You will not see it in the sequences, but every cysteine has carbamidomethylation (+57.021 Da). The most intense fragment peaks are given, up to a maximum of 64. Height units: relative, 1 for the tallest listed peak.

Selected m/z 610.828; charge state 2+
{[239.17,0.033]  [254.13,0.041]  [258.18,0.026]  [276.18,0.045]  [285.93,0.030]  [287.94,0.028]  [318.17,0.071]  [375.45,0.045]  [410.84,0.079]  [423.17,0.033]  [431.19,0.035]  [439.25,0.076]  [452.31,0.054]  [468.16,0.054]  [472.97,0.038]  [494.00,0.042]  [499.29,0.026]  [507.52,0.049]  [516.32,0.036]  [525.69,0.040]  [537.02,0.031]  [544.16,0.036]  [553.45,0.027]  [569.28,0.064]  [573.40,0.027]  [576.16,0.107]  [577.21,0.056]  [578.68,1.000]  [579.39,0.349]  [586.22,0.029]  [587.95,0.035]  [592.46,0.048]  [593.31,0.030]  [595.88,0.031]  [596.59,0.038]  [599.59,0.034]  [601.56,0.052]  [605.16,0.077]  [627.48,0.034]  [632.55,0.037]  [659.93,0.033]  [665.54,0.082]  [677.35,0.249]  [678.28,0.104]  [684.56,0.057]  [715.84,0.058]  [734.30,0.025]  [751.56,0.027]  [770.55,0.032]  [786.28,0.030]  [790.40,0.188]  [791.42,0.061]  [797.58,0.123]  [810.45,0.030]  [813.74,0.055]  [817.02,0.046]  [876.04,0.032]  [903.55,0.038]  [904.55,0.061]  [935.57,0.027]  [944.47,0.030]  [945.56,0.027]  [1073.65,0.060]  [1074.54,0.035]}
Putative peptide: GLM(ox)LITHYTR
Conf.: 99%
Formula: C54H89N15O15S; Explained intensity: 23%; Cleavages seen: 6 of 9; Protein's organism: Cutibacterium granulosum; Residues whose order the peaks leave open: G1-M3, T9-R10
Ions assigned:
m/z 258.18: y2-H2O
m/z 276.18: y2
m/z 318.17: b3
m/z 431.19: b4
m/z 439.25: y3
m/z 516.32: a5
m/z 576.16: y4
m/z 677.35: y5
m/z 678.28: y5 iso1
m/z 790.40: y6
m/z 791.42: y6 iso1
m/z 903.55: y7

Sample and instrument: Derived from Cutibacterium granulosum DSM 20700. The proteins underwent trypsin digestion. How were the spectra acquired? On Orbitrap Fusion Lumos, using CID. Fragment m/z values are accurate only to about 0.5.